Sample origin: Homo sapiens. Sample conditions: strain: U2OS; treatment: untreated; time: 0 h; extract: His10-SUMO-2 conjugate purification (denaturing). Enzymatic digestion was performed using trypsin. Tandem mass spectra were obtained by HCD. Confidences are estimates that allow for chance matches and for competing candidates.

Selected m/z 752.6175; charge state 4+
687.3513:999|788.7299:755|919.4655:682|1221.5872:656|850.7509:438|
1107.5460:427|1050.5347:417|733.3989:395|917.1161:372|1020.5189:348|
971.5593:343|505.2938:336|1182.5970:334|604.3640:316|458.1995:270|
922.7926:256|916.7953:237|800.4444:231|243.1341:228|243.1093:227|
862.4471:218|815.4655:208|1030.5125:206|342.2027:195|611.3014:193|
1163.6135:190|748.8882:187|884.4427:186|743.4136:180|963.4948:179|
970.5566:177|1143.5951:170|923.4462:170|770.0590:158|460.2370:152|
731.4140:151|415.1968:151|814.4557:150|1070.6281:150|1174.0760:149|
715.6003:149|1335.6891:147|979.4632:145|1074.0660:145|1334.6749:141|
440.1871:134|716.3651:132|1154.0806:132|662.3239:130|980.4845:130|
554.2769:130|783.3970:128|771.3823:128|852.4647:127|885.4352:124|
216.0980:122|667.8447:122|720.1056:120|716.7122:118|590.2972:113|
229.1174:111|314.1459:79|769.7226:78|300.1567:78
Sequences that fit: {"[Carbamyl]-AQNTWGC[Carbamidomethyl]GNSLRTALINSTGEEVAMRK": 0.99}
Chemical formula: C123H203N41O43S2
Theoretical neutral mass: 3006.4400 Da
Precursor mass error: +0.3 ppm
Source protein: Prelamin-A/C (LMNA, P02545)
Residues: 516-542
Order not shown by the fragments: A1-Q2, G8-L15, A24-K27
Identified fragments: y22³⁺ (788.7299); y8 (919.4655); y11 (1221.5872); y23³⁺ (850.7509); y10 (1107.5460); y6 (733.3989); y9 (1020.5189); y4 (505.2938); y22²⁺ (1182.5970); y5 (604.3640); b4 (458.1995); b2 (243.1093); y7 (862.4471); y11²⁺ (611.3014); y24³⁺ (884.4427); y21³⁺+i (770.0590); y8²⁺ (460.2370); y22-NH3²⁺ (1174.0760); y12+i (1335.6891); y20²⁺ (1074.0660); y12 (1334.6749); b4-H2O (440.1871); y21²⁺ (1154.0806); y10²⁺ (554.2769); internal NT (216.0980); y12²⁺ (667.8447); internal EV (229.1174); y21³⁺ (769.7226); internal EVA (300.1567)